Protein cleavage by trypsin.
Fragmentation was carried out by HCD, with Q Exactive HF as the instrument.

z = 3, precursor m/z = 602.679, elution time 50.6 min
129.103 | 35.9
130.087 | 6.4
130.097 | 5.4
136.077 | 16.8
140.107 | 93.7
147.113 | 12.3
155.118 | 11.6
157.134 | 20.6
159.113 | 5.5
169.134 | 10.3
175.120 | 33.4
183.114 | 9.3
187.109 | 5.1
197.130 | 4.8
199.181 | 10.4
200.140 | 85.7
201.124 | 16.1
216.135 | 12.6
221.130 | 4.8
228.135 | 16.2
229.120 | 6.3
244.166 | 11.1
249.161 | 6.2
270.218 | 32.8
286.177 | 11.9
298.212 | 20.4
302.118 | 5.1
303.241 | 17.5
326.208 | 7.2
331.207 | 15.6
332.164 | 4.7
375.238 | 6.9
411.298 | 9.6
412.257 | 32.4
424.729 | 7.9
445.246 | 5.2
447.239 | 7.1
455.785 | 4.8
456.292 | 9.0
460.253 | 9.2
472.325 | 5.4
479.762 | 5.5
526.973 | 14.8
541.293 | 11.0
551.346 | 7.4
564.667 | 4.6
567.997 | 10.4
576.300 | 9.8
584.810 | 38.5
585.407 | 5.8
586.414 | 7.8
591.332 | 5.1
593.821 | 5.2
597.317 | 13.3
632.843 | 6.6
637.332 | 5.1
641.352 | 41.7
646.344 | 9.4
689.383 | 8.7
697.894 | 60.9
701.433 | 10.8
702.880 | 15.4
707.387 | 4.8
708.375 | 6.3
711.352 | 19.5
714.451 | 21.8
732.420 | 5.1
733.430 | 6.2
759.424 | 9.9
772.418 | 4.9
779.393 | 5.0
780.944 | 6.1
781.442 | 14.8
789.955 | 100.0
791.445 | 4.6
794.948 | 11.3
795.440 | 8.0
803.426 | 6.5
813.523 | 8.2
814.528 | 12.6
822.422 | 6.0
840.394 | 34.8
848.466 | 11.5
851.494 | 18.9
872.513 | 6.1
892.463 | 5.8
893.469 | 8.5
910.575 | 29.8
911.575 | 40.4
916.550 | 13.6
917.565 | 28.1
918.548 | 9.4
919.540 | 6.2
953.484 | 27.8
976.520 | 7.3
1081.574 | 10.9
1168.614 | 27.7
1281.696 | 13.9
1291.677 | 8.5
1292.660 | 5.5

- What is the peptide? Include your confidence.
  NIK(prop)IISKIENHEGVR
How sure: very likely, 90%
Competing matches: none found

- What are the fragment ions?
  y1 = 175.12, int(IS-H2O) = 183.11, a2 = 200.14, int(IS) = 201.12, int(SK) = 216.14, b2 = 228.14, int(IK(prop)-CO) = 270.22, int(IK(prop)) = 298.21, y3 = 331.21, int(IK(prop)I) = 411.30, b3 = 412.26, y4 = 460.25, y13+++ = 526.97, y9++ = 541.29, y14+++ = 564.67, y10-NH3++ = 576.30, y10++ = 584.81, y5 = 597.32, y11-NH3++ = 632.84, y11++ = 641.35, y12-NH3++ = 689.38, y12++ = 697.89, y6 = 711.35, y13-H2O++ = 780.94, y13-NH3++ = 781.44, y13++ = 789.96, y7 = 840.39, y8 = 953.48, y9 = 1081.57, y10 = 1168.61, y11 = 1281.70